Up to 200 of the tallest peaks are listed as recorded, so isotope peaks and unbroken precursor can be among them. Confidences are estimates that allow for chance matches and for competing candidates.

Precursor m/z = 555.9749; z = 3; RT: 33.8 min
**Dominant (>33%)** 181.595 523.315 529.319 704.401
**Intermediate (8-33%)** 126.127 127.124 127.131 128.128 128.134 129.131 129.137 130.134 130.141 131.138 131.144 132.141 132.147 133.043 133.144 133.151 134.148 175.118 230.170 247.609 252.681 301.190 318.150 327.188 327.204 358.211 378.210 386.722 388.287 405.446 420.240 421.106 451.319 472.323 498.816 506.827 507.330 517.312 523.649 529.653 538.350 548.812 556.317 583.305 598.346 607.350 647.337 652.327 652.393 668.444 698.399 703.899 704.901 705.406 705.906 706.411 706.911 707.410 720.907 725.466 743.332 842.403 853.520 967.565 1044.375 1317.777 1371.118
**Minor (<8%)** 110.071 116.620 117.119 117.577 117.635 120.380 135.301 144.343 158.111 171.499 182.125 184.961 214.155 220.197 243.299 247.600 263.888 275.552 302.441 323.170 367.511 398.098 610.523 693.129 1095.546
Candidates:
1) (tmtpro)-RAS(ph)NGAGPVVVVR | firm, 99%
Elemental formula: C62[13C]7H122N21[15N]2O22P
Calculated monoisotopic mass: 1664.9048 Da
Precursor error: -1.2 ppm
Backbone bonds with an ion: 7 of 12
From protein: Transcription factor 15 (Tcf15, Q60756)
Location: 58-70
Precursor neutral mass: 1664.903 Da
Explained peaks: 126.127: reporter ion; 127.124: reporter ion; 127.131: reporter ion; 128.128: reporter ion; 128.134: reporter ion; 129.131: reporter ion; 129.137: reporter ion; 130.134: reporter ion; 130.141: reporter ion; 131.138: reporter ion; 131.144: reporter ion; 132.141: reporter ion; 132.147: reporter ion; 133.144: reporter ion; 133.151: reporter ion; 134.148: reporter ion; 175.118: y1; 301.190: b3-H3PO4²⁺; 358.211: b4-H3PO4²⁺; 386.722: b5-H3PO4²⁺; 472.323: y4; 523.315: precursor-H3PO4³⁺; 523.649: precursor-H3PO4³⁺ 13C; 548.812: b9-H3PO4²⁺; 598.346: b10-H3PO4²⁺; 647.337: b10²⁺; 668.444: y6; 725.466: y7; 853.520: y9; 967.565: y10

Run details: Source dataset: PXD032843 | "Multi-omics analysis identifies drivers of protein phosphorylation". This one is from Mus musculus. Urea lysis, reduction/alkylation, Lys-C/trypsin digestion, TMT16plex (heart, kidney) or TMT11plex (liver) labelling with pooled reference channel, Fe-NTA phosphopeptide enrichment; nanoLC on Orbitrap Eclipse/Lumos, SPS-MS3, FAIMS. Recorded for this sample: strain: Collaborative Cross strains (mixed in multiplex); material: heart; treatment: fasted 6 hours; extract: Fe-NTA phosphopeptide enrichment; multiplexed samples: male and female mice of 58 Collaborative Cross strains plus pooled reference. The peptides result from digestion with trypsin. MS2 fragmentation method: HCD.